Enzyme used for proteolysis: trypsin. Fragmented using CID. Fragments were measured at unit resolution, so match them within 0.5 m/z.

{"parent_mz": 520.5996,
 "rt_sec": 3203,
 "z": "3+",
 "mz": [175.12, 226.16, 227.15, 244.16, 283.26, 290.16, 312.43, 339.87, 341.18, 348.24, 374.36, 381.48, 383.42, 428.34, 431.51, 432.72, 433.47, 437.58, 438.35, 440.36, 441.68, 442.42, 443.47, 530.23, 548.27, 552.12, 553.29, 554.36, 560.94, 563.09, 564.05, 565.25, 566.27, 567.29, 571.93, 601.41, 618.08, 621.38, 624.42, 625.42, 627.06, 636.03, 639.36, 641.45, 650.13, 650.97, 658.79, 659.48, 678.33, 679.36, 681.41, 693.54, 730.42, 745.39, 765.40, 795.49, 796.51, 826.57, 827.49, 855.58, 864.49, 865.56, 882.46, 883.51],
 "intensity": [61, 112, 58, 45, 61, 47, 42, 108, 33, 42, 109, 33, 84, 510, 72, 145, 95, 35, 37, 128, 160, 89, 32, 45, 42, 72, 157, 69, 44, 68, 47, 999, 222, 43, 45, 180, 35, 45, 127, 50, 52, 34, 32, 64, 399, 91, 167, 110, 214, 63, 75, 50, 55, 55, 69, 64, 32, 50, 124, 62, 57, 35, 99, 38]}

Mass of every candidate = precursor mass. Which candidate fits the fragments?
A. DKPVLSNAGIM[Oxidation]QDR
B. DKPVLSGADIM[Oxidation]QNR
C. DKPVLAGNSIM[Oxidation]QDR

C, i.e. DKPVLAGNSIM[Oxidation]QDR. Matched fragment ions of the b and y series: 17 for A, 13 for B and 23 for C.

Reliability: high
Ions assigned: 175.12 y1, 226.16 b2-H2O, 244.16 b2, 290.16 y2, 339.87 y5++, 383.42 y6++, 432.72 b9-H2O++, 440.36 y7++ or b4, 441.68 b9++, 553.29 b5, 554.36 b5 13C, 560.94 y10++, 565.25 y4, 566.27 y4 13C, 571.93 b11++, 601.41 y11-H2O++, 624.42 b6, 625.42 b6 13C, 636.03 b12++, 650.13 y12-H2O++, 658.79 y12++, 678.33 y5, 679.36 y5 13C, 681.41 b7, 693.54 b13++, 765.40 y6, 795.49 b8, 796.51 b8 13C, 864.49 b9-H2O, 865.56 b9-H2O 13C, 882.46 b9, 883.51 b9 13C